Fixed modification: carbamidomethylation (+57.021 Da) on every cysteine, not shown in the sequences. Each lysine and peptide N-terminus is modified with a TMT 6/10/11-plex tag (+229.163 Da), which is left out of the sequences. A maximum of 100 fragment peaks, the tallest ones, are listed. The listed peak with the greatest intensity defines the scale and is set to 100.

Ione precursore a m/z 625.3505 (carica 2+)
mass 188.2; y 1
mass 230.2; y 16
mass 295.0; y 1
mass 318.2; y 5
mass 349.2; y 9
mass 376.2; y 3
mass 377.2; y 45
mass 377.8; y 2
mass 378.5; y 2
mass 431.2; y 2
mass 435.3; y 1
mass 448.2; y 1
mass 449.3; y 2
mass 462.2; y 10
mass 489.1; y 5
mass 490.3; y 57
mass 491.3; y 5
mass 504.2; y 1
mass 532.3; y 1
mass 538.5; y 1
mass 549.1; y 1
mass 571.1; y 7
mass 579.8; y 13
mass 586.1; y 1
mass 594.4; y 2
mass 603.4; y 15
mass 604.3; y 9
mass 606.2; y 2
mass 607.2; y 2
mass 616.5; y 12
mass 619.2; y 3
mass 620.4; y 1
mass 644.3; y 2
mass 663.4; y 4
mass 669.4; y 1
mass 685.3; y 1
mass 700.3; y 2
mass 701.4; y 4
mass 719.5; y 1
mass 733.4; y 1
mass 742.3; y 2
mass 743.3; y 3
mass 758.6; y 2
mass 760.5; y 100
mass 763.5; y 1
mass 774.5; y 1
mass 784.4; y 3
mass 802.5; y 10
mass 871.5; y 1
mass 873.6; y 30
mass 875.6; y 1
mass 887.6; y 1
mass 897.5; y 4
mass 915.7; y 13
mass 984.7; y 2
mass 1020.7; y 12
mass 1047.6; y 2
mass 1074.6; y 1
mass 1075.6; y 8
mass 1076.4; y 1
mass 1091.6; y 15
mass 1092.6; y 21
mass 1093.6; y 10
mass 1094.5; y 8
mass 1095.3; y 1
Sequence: FLPGGTLCR (very strong)
PTMs: only the fixed ones
Formula: C53[13C]4H93N14[15N]O14S
Calculated mass: 1248.6852 Da
Cleavages seen: 8 of 8
From protein: Disintegrin and metalloproteinase domain-containing protein 9 (ADAM9, Q13443)
Organism: Homo sapiens
Residues the ladder does not order: none
Ion assignments: y(6) at 663.4 | y(7) at 760.5 | y(8) at 873.6 | b(1) at 377.2 | b(2) at 490.3 | b(4) at 644.3 | b(5) at 701.4 | b(6) at 802.5 | b(7) at 915.7 | b(8) at 1075.6 | y(2)-NH3 at 318.2 | y(3)-NH3 at 431.2 | y(7)-NH3 at 743.3 | b(6)-H2O at 784.4 | b(7)-H2O at 897.5 | a(1) at 349.2 | a(2) at 462.2 | p-H2O²⁺ at 616.5 | b(2) 13C at 491.3 | b(8) 13C at 1076.4

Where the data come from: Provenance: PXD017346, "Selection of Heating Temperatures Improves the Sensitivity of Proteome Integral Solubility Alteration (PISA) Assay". The sample under study is from Homo sapiens. Lysates reduced (TCEP), alkylated (iodoacetamide), SP3 on-bead Lys-C/trypsin digestion, TMT labelling, pooling, high-pH reversed-phase fractionation into 24 fractions; LC-MS/MS with FAIMS on Orbitrap Fusion. Recorded for this sample: material: cell line lysate. The peptides result from digestion with trypsin. MS2 spectra: CID, acquired on Orbitrap Fusion. Fragment tolerance: 0.5 m/z.